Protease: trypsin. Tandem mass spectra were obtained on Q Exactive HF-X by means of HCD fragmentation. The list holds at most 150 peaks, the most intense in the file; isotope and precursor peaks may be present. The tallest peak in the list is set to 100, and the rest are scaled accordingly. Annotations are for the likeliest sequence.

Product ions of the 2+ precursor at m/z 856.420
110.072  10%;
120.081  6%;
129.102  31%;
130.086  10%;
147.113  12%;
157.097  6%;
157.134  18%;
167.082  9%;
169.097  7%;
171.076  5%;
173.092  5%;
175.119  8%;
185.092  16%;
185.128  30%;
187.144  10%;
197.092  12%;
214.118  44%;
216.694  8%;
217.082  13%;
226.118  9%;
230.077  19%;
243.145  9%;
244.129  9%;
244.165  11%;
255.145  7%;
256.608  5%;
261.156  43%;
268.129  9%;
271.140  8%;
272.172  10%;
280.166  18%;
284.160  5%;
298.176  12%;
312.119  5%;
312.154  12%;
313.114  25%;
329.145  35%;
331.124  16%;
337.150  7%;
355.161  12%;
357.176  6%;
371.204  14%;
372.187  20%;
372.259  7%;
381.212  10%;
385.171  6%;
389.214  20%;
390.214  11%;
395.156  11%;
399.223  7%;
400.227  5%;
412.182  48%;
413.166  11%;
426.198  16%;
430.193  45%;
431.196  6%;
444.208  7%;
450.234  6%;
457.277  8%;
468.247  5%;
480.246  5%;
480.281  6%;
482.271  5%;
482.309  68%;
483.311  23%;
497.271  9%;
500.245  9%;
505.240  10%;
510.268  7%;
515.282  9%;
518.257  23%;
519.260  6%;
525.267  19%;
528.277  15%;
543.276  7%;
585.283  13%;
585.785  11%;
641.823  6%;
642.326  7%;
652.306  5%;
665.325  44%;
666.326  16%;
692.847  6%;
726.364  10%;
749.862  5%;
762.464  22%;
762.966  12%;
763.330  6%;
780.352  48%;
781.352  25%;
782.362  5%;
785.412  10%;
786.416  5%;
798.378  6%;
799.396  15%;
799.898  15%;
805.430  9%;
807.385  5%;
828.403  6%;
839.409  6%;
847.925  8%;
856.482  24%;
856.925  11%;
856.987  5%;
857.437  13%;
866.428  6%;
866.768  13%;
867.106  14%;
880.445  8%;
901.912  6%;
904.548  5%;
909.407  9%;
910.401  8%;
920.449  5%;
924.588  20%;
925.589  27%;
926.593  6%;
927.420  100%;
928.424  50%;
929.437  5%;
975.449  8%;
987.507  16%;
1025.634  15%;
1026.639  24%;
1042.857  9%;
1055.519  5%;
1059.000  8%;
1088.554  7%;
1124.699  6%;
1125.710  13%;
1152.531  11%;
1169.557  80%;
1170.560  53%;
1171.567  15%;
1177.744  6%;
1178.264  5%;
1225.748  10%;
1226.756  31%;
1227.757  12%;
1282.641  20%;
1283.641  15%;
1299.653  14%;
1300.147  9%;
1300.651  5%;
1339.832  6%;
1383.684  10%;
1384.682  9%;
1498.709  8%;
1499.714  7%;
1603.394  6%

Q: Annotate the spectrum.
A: y7 at 927.420 | y8 at 1169.557 | y8 M+1 at 1170.560 | y7 M+1 at 928.424 | y6 at 780.352 | b4-H2O at 412.182 | b4 at 430.193 | y5 at 665.325 | b2 at 214.118 | y2 at 261.156 | b3 at 329.145 | y1-H2O at 129.102 | y6 M+1 at 781.352 | internal NDT-H2O at 313.114 | y4 at 518.257 | y3-NH3 at 372.187 | y3 at 389.214 | y9 at 1282.641 | internal ND at 230.077 | b5-H2O at 525.267 | internal NDT at 331.124 | y5 M+1 at 666.326 | y8 M+2 at 1171.567 | y9 M+1 at 1283.641 | y3-H2O at 371.204 | internal DT at 217.082 | y8^2+ at 585.283 | b2-NH3 at 197.092 | y1 at 147.113 | y8^2+ M+1 at 585.785 | y8-NH3 at 1152.531 | b4-NH3 at 413.166 | internal K[+114.0429]F at 390.214 | y1-NH3 at 130.086 | internal K[+114.0429]FD at 505.240 | y10 at 1383.684 | b6 at 785.412 | y2-H2O at 243.145 | y4-H2O at 500.245 | y10 M+1 at 1384.682 | y2-NH3 at 244.129 | a5 at 515.282 | y7-H2O at 909.407 | y11 at 1498.709 | internal TIK[+114.0429] at 457.277 | y9^2+ M+1 at 642.326 | y11 M+1 at 1499.714 | internal NDTI at 444.208 | b5 at 543.276 | b4 M+1 at 431.196 | immonium F at 120.081 | y4 M+1 at 519.260 | y6-NH3 at 763.330 | y9^2+ at 641.823 | internal K[+114.0429]FDF at 652.306 | y11^2+ at 749.862 | b6 M+1 at 786.416 | y6 M+2 at 782.362 | b3-NH3 at 312.119

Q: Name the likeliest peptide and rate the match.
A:
1) VNDTIK[+114.0429]FDFEQNK, probability 99%

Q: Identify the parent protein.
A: 40S ribosomal protein S4 (A0A0F7SUM4), residues 156 to 168.

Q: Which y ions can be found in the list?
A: y1, y2, y3, y4, y5, y6, y7, y8, y9, y10 and y11.

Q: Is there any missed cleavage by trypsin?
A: Missed cleavages: none.